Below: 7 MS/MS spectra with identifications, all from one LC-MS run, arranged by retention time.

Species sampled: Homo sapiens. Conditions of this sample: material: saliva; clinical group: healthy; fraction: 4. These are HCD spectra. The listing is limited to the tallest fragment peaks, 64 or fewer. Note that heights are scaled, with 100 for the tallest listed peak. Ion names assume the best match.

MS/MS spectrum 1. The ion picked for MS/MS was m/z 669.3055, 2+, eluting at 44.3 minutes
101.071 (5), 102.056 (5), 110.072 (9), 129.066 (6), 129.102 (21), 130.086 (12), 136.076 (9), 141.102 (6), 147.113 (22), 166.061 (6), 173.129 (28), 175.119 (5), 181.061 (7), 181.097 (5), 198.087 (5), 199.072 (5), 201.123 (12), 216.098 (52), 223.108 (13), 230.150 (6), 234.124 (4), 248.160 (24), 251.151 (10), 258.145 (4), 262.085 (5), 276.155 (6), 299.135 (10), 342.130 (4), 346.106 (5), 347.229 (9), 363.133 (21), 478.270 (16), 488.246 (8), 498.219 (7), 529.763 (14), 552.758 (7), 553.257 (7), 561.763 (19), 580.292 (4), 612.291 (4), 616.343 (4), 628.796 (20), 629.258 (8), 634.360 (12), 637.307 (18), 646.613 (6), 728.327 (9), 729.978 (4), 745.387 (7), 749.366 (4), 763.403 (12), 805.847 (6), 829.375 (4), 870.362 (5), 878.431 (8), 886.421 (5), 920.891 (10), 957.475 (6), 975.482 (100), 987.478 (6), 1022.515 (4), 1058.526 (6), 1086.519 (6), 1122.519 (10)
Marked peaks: 147.113 -> y1 | 248.160 -> y2 | 347.229 -> y3 | 478.270 -> y4 | 634.360 -> y6 | 763.403 -> y7 | 878.431 -> y8 | 975.482 -> y9 | 488.246 -> y9^2+ | 1122.519 -> y10 | 561.763 -> y10^2+ | 216.098 -> b2 | 363.133 -> b3 | 129.102 -> y1-H2O | 130.086 -> y1-NH3 | 230.150 -> y2-H2O | 616.343 -> y6-H2O | 745.387 -> y7-H2O | 957.475 -> y9-H2O | 1058.526 -> y10-CH4SO | 529.763 -> y10-CH4SO^2+ | 552.758 -> y10-H2O^2+ | 198.087 -> b2-H2O | 199.072 -> b2-NH3 | 299.135 -> b3-CH4SO | 346.106 -> b3-NH3 | 637.307 -> parent-CH4SO^2+ | 173.129 -> internal-VT-CO | 201.123 -> internal-VT | 262.085 -> internal-NM(ox) | 342.130 -> internal-PDE | 498.219 -> internal-PDEGV | 629.258 -> internal-PDEGVM | 102.056 -> imm E | 553.257 -> y10-H2O^2+ iso1
Leading candidate: TNM(ox)PDEGVMVTK - 0.99

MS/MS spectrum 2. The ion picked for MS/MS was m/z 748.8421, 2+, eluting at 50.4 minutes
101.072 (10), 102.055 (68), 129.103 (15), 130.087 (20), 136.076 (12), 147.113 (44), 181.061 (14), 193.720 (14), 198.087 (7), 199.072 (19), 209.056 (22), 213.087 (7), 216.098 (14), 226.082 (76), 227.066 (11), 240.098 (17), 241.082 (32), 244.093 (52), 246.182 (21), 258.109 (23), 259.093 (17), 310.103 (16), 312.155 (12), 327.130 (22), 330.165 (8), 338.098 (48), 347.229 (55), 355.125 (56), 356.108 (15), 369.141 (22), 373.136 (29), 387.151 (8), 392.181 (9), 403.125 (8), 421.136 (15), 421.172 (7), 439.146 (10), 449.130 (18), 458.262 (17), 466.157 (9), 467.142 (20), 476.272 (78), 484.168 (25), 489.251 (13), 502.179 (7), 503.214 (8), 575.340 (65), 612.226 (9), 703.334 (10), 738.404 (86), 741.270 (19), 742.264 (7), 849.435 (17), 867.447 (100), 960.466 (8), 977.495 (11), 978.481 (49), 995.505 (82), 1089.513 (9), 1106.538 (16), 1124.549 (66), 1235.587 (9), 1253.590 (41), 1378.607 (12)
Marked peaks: 147.113 -> y1 | 246.182 -> y2 | 347.229 -> y3 | 476.272 -> y4 | 575.340 -> y5 | 738.404 -> y6 | 867.447 -> y7 | 995.505 -> y8 | 1124.549 -> y9 | 1253.590 -> y10 | 244.093 -> b2 | 373.136 -> b3 | 502.179 -> b4 | 129.103 -> y1-H2O | 130.087 -> y1-NH3 | 458.262 -> y4-H2O | 849.435 -> y7-H2O | 977.495 -> y8-H2O | 978.481 -> y8-NH3 | 489.251 -> y8-H2O^2+ | 1106.538 -> y9-H2O | 1235.587 -> y10-H2O | 226.082 -> b2-H2O | 227.066 -> b2-NH3 | 355.125 -> b3-H2O | 356.108 -> b3-NH3 | 484.168 -> b4-H2O | 612.226 -> b5-H2O | 741.270 -> b6-H2O | 102.055 -> a1 | 216.098 -> a2 | 240.098 -> internal-EQ-H2O | 241.082 -> internal-EE-H2O | 258.109 -> internal-EQ | 259.093 -> internal-EE | 312.155 -> internal-VQ(deam)T-H2O | 330.165 -> internal-VQ(deam)T | 369.141 -> internal-EEQ-H2O | 387.151 -> internal-EEQ | 392.181 -> internal-EYV | 421.172 -> internal-QEY | 101.072 -> imm Q | 136.076 -> imm Y
Leading candidate: ENEEQEYVQ(deam)TVK - 0.99

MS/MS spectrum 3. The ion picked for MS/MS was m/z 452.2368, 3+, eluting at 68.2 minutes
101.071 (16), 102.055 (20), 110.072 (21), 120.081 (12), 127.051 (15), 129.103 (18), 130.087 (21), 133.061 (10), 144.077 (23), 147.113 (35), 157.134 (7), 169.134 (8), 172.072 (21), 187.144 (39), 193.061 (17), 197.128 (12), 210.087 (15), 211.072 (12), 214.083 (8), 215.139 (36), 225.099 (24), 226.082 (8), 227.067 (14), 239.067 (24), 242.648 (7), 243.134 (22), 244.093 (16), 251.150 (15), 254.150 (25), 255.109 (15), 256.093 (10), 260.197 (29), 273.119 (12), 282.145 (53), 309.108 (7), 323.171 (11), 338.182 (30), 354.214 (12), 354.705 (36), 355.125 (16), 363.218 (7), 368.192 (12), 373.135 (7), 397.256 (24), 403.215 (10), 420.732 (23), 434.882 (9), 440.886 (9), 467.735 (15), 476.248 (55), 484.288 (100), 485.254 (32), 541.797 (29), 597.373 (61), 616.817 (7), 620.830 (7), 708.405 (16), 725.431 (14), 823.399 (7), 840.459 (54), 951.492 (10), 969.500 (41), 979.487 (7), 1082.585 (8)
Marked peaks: 147.113 -> y1 | 260.197 -> y2 | 397.256 -> y3 | 484.288 -> y4 | 242.648 -> y4^2+ | 597.373 -> y5 | 725.431 -> y6 | 363.218 -> y6^2+ | 840.459 -> y7 | 420.732 -> y7^2+ | 969.500 -> y8 | 485.254 -> y8^2+ | 1082.585 -> y9 | 541.797 -> y9^2+ | 620.830 -> y11^2+ | 172.072 -> b2 | 273.119 -> b3 | 129.103 -> y1-H2O | 130.087 -> y1-NH3 | 708.405 -> y6-NH3 | 354.214 -> y6-H2O^2+ | 354.705 -> y6-NH3^2+ | 951.492 -> y8-H2O | 476.248 -> y8-H2O^2+ | 255.109 -> b3-H2O | 256.093 -> b3-NH3 | 368.192 -> b4-H2O | 144.077 -> a2 | 187.144 -> internal-TL-CO | 197.128 -> internal-TL-H2O | 215.139 -> internal-TL | 225.099 -> internal-SH | 243.134 -> internal-LE | 244.093 -> internal-DQ | 251.150 -> internal-HL | 338.182 -> internal-LSH | 355.125 -> internal-EDQ-H2O | 373.135 -> internal-EDQ | 101.071 -> imm Q | 102.055 -> imm E | 110.072 -> imm H
Leading candidate: NGTLEDQLSHLK - 0.99

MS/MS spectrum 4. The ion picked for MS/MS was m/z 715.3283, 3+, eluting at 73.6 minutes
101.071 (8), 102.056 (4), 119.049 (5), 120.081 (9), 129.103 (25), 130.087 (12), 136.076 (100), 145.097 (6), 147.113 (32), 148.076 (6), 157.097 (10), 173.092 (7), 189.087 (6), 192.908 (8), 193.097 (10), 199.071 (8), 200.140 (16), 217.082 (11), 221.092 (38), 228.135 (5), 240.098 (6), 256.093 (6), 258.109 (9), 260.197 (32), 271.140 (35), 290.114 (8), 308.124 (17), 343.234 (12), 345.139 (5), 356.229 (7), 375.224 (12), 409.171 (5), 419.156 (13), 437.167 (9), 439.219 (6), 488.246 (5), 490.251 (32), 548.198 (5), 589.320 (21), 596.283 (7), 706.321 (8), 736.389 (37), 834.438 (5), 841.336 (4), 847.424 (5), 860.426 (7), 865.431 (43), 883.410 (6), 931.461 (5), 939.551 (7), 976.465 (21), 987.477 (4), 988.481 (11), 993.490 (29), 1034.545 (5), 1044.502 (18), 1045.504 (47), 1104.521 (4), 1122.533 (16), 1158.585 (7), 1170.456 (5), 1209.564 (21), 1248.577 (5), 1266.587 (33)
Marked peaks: 147.113 -> y1 | 260.197 -> y2 | 375.224 -> y3 | 490.251 -> y4 | 589.320 -> y5 | 736.389 -> y6 | 865.431 -> y7 | 993.490 -> y8 | 1122.533 -> y9 | 1209.564 -> y10 | 1266.587 -> y11 | 129.103 -> y1-H2O | 130.087 -> y1-NH3 | 847.424 -> y7-H2O | 976.465 -> y8-NH3 | 488.246 -> y8-H2O^2+ | 1104.521 -> y9-H2O | 596.283 -> y10-H2O^2+ | 1248.577 -> y11-H2O | 706.321 -> y12-H2O^2+ | 189.087 -> internal-SE-CO | 193.097 -> internal-YG-CO | 199.071 -> internal-SE-H2O | 217.082 -> internal-SE | 221.092 -> internal-YG | 240.098 -> internal-EQ-H2O | 258.109 -> internal-EQ | 290.114 -> internal-YGS-H2O | 308.124 -> internal-YGS | 345.139 -> internal-SEQ | 437.167 -> internal-YGSE | 101.071 -> imm Q | 102.056 -> imm E | 120.081 -> imm F | 136.076 -> imm Y
Leading candidate: (ac)-HHQNRYGSEQEFVDDLK - 0.99
Probable second peptide in the scan: GVNIGGAGSYIYEK [z=2] - 157.097 -> b2 | 271.140 -> b3 | 439.219 -> y3 | 987.477 -> y9 | 1044.502 -> y10

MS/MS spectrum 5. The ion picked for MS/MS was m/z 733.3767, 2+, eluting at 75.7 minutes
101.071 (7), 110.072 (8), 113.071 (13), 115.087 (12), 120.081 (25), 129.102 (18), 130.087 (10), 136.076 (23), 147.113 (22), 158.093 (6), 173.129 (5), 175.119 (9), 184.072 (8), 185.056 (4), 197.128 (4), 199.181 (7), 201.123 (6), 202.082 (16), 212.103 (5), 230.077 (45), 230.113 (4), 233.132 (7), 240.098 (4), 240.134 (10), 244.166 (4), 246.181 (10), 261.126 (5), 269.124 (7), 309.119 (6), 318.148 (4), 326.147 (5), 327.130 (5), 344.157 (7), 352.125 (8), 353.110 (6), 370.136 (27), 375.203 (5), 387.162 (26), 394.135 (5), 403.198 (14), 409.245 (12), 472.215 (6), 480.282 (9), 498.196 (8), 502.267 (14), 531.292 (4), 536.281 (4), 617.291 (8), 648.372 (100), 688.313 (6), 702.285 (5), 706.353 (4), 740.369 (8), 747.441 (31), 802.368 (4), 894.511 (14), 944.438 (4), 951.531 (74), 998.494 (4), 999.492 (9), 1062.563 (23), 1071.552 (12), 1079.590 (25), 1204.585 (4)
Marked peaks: 147.113 -> y1 | 246.181 -> y2 | 409.245 -> y3 | 480.282 -> y4 | 648.372 -> y6 | 747.441 -> y7 | 894.511 -> y8 | 951.531 -> y9 | 1079.590 -> y10 | 230.077 -> b2 | 387.162 -> b3 | 129.102 -> y1-H2O | 130.087 -> y1-NH3 | 1062.563 -> y10-NH3 | 370.136 -> b3-NH3 | 498.196 -> b4-NH3 | 702.285 -> b6-NH3 | 202.082 -> a2 | 197.128 -> internal-VP | 240.134 -> internal-PAA | 403.198 -> internal-PAAY | 502.267 -> internal-PAAYV | 101.071 -> imm Q | 120.081 -> imm F | 136.076 -> imm Y
Leading candidate: NDR(cit)QGFVPAAYVK - 0.99

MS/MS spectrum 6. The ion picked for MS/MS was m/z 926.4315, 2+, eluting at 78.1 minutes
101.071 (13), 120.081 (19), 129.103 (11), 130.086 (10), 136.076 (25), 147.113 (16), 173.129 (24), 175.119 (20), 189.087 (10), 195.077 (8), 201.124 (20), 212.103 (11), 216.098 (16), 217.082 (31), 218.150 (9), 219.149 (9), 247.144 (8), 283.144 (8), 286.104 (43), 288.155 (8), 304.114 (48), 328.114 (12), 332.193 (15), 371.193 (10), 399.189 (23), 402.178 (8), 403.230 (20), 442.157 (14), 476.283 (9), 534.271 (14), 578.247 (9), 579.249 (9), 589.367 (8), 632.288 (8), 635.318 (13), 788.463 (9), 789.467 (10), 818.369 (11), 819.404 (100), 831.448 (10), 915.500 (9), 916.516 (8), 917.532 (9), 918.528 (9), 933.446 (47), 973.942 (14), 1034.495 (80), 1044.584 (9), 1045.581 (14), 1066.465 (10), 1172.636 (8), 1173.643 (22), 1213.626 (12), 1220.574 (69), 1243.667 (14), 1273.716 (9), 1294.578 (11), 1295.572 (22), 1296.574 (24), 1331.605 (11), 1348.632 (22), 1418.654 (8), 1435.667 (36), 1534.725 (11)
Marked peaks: 147.113 -> y1 | 218.150 -> y2 | 332.193 -> y3 | 403.230 -> y4 | 534.271 -> y5 | 635.318 -> y6 | 819.404 -> y8 | 933.446 -> y9 | 1034.495 -> y10 | 1220.574 -> y11 | 1348.632 -> y12 | 1435.667 -> y13 | 217.082 -> b2 | 304.114 -> b3 | 632.288 -> b6 | 818.369 -> b7 | 129.103 -> y1-H2O | 130.086 -> y1-NH3 | 201.124 -> y2-NH3 | 1331.605 -> y12-NH3 | 286.104 -> b3-H2O | 399.189 -> b4-H2O | 189.087 -> a2 | 212.103 -> internal-NP | 216.098 -> internal-SQ | 288.155 -> internal-SLS | 402.178 -> internal-SQW | 101.071 -> imm Q
Leading candidate: SESLSQWTNPSTMANAK - 0.99

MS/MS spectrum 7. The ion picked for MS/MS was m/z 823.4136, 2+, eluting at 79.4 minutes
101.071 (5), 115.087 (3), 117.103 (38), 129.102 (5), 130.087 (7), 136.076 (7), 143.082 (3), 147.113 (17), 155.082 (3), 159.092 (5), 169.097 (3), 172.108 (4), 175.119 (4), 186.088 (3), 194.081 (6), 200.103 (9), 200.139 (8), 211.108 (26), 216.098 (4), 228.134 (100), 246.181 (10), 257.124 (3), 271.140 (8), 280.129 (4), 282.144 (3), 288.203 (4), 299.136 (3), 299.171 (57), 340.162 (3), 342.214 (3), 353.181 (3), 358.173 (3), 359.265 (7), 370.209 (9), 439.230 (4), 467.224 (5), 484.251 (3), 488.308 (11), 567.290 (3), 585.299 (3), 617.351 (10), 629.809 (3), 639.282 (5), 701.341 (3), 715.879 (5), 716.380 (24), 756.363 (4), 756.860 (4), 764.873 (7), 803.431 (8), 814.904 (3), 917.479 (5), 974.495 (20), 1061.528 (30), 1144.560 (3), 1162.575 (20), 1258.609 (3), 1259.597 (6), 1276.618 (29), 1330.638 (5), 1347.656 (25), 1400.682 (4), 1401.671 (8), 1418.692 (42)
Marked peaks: 147.113 -> y1 | 246.181 -> y2 | 359.265 -> y3 | 488.308 -> y4 | 617.351 -> y5 | 803.431 -> y6 | 917.479 -> y7 | 974.495 -> y8 | 1061.528 -> y9 | 1162.575 -> y10 | 1276.618 -> y11 | 1347.656 -> y12 | 1418.692 -> y13 | 228.134 -> b2 | 299.171 -> b3 | 370.209 -> b4 | 484.251 -> b5 | 585.299 -> b6 | 129.102 -> y1-H2O | 130.087 -> y1-NH3 | 1144.560 -> y10-H2O | 1258.609 -> y11-H2O | 1259.597 -> y11-NH3 | 629.809 -> y11-H2O^2+ | 1330.638 -> y12-NH3 | 1400.682 -> y13-H2O | 1401.671 -> y13-NH3 | 701.341 -> y13-NH3^2+ | 764.873 -> y14-H2O^2+ | 211.108 -> b2-NH3 | 282.144 -> b3-NH3 | 353.181 -> b4-NH3 | 467.224 -> b5-NH3 | 567.290 -> b6-H2O | 200.139 -> a2 | 342.214 -> a4 | 814.904 -> parent-NH3^2+ | 115.087 -> internal-AA-CO | 143.082 -> internal-AA | 172.108 -> internal-QA-CO | 186.088 -> internal-AN | 200.103 -> internal-QA | 216.098 -> internal-NT | 257.124 -> internal-AAN | 271.140 -> internal-QAA | 358.173 -> internal-AANT | 101.071 -> imm Q | 159.092 -> imm W
Leading candidate: VQAANTSGNWEELVK - 0.99